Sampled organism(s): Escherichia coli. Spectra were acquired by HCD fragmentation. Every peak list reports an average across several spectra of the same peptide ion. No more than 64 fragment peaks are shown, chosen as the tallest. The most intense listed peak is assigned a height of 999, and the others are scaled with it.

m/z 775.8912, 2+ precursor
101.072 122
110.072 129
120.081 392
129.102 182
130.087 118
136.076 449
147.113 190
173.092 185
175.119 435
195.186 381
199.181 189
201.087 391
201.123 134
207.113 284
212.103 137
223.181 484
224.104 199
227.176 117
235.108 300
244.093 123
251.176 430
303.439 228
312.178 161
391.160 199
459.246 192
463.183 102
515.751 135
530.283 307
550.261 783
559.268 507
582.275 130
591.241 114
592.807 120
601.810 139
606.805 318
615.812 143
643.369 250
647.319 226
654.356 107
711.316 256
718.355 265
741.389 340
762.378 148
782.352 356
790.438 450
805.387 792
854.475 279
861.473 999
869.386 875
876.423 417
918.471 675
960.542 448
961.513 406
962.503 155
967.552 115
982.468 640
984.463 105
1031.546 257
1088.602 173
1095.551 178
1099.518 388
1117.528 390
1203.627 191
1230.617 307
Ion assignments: 175.119 = y1 +R; 312.178 = y2 +H; 459.246 = y3 +F; 530.283 = y4 +A; 643.369 = y5 +L; 790.438 = y6 +F; 861.473 = y7 +A; 960.542 = y8 +V; 1088.602 = y9 +Q; 1203.627 = y10 +D; 201.087 = b2 +AE; 463.183 = b4 +FD; 591.241 = b5 +Q; 173.092 = a2; 391.160 = internal FDQ; 101.072 = imm Q; 110.072 = imm H; 120.081 = imm F
Likeliest peptide: AEFDQVAFLAFHR (confidence 99%)
Monoisotopic mass: 1549.7678 Da
Share of listed intensity explained: 27%
Cleavages seen: 11 of 12